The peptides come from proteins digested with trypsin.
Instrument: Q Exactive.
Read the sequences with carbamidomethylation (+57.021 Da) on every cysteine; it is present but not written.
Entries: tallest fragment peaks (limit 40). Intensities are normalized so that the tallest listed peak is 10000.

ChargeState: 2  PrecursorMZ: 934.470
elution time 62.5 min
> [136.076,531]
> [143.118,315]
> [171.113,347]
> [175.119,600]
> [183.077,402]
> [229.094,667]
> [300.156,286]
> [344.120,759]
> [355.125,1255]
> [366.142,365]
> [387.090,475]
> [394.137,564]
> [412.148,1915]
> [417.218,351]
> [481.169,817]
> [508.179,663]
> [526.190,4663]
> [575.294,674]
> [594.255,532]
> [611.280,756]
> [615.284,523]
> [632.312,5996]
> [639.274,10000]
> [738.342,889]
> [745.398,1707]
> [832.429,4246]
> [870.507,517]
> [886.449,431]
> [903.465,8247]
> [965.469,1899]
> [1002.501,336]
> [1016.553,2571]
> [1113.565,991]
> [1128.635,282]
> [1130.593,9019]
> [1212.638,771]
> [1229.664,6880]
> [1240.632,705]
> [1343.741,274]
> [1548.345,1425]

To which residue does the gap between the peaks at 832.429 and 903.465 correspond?
Subtraction gives 71.036, which matches the residue mass of alanine (A) (71.037).

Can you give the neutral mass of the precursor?
Neutral mass: 1866.925 Da; formula: (m/z − 1.00728) × 2.

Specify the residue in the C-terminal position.
Arginine [R].

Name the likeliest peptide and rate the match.
[Gln->pyro-Glu]-QADGGNIVNIASIGGTNGAR
ID confidence: 99%

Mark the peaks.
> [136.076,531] n/a
> [143.118,315] internal IG-CO
> [171.113,347] internal IG
> [175.119,600] y1+
> [183.077,402] b2+
> [229.094,667] internal GGN
> [300.156,286] n/a
> [344.120,759] internal DGGN
> [355.125,1255] b4+
> [366.142,365] n/a
> [387.090,475] n/a
> [394.137,564] b5-H2O+
> [412.148,1915] b5+
> [417.218,351] y4+
> [481.169,817] n/a
> [508.179,663] b6-H2O+
> [526.190,4663] b6+
> [575.294,674] y6+
> [594.255,532] n/a
> [611.280,756] a7+
> [615.284,523] y7-NH3+
> [632.312,5996] y7+
> [639.274,10000] b7+
> [738.342,889] b8+
> [745.398,1707] y8+
> [832.429,4246] y9+
> [870.507,517] n/a
> [886.449,431] n/a
> [903.465,8247] y10+
> [965.469,1899] b10+
> [1002.501,336] n/a
> [1016.553,2571] y11+
> [1113.565,991] y12-NH3+
> [1128.635,282] n/a
> [1130.593,9019] y12+
> [1212.638,771] y13-NH3+
> [1229.664,6880] y13+
> [1240.632,705] n/a
> [1343.741,274] n/a
> [1548.345,1425] n/a